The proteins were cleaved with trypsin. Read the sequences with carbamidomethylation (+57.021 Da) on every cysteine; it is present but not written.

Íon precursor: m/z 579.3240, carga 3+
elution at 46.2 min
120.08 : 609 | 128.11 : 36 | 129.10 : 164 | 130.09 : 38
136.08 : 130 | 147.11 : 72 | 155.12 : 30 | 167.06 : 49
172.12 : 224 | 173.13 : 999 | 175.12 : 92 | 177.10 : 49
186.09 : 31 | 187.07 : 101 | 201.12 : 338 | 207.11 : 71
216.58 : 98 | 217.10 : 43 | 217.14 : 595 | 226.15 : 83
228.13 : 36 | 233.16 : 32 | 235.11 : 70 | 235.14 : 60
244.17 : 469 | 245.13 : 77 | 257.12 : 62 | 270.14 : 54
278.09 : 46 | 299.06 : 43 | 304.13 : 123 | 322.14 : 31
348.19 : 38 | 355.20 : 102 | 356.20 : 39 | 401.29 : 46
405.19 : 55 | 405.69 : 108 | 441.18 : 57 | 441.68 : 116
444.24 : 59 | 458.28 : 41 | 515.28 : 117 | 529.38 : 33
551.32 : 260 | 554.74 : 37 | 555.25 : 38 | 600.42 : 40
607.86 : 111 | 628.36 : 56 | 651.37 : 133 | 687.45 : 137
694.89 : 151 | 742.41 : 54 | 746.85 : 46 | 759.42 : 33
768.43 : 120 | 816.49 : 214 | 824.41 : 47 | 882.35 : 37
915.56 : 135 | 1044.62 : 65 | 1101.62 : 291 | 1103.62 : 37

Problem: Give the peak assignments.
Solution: 120.08 (F immonium); 173.13 (a2); 175.12 (y1); 187.07 (internal GE); 201.12 (b2); 207.11 (internal FS-CO); 217.10 (internal FS-H2O); 235.11 (internal FS); 304.13 (internal FSS-H2O); 322.14 (internal FSS); 348.19 (b3); 401.29 (y3); 458.28 (y8^2); 529.38 (y4); 551.32 (y10^2); 600.42 (y5); 607.86 (y11^2); 651.37 (y12^2); 687.45 (y6); 694.89 (y13^2); 759.42 (y14-H2O^2); 768.43 (y14^2); 816.49 (y7); 915.56 (y8); 1101.62 (y10)

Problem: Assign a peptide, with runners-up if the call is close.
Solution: SLFSSIGEVESAKLIR
Chance of being right: 99%
Other candidates: none

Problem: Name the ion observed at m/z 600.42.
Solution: The peak at m/z 600.42 is y5: the last 5 residues (AKLIR), charge 1+.

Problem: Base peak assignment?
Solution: The ion at m/z 173.13 is a2, corresponding to the first 2 residues (SL), charge 1+, minus CO.

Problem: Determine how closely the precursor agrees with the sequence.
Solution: Calculation gives m/z 579.3245, hence an error of -0.8 ppm.